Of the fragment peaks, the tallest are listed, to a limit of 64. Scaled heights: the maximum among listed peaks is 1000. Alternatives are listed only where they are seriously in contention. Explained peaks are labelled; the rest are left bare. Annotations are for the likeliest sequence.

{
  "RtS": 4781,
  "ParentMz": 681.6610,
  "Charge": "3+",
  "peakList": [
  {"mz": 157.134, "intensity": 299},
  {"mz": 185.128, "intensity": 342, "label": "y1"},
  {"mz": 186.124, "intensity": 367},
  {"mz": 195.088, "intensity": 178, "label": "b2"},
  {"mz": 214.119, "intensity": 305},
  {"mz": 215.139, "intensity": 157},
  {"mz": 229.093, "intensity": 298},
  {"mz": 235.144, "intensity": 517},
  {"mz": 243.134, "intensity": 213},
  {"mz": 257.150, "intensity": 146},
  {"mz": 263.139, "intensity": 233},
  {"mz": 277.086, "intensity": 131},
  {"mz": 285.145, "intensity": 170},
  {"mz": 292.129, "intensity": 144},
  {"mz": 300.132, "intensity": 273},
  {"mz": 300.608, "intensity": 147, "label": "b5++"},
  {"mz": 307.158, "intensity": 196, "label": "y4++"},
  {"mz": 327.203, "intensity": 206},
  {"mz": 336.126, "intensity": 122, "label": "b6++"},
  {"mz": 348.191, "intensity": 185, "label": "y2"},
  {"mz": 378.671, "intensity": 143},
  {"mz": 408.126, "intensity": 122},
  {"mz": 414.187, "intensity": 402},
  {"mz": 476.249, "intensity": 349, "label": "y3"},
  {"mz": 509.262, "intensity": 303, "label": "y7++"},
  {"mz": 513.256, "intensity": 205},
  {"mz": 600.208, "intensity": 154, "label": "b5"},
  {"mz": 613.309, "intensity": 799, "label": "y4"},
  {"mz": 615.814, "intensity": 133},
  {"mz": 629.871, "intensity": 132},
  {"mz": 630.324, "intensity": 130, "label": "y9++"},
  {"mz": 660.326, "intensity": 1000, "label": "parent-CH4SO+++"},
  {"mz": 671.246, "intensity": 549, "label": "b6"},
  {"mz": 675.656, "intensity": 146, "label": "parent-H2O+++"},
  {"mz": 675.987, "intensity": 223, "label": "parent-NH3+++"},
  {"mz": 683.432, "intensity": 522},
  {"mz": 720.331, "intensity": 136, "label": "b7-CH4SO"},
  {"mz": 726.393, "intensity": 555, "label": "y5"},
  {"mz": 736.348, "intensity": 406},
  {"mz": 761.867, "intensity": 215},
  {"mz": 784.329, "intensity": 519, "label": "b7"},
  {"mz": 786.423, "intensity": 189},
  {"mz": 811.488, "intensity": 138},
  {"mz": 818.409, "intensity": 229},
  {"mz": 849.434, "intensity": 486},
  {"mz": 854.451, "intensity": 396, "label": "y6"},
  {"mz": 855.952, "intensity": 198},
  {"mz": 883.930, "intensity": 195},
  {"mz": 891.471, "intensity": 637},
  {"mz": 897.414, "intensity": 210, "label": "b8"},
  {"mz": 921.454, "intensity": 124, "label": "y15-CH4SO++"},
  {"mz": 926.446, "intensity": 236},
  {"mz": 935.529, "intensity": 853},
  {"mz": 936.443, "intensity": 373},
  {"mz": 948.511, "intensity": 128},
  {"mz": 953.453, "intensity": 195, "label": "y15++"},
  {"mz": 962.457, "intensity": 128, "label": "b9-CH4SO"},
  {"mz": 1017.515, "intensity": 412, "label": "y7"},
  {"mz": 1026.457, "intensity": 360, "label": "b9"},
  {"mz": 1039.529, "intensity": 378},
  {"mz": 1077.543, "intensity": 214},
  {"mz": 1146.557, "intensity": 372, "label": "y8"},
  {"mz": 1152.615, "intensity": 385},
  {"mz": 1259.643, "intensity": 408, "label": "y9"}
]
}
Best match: HGEEM[+15.9949]AILEYQLHQYR[+10.0083]
Assignment confidence: firm
Runners-up: none close
Mods: oxidation on M5 and a heavy SILAC label on R16
Intensity explained: 45%
Bond coverage: 13 of 15
Measured neutral mass: 2041.961 Da
Stretches of unproven order: E3-M5

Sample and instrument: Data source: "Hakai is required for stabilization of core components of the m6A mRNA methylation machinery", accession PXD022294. Taxonomy: Drosophila melanogaster. Conditions of this sample: strain: S2R+; material: cells; silac mix: Hakai knockdown (heavy) vs lacZ control knockdown (light), forward. Digest: trypsin. Fragmentation: HCD; instrument: Q Exactive Plus.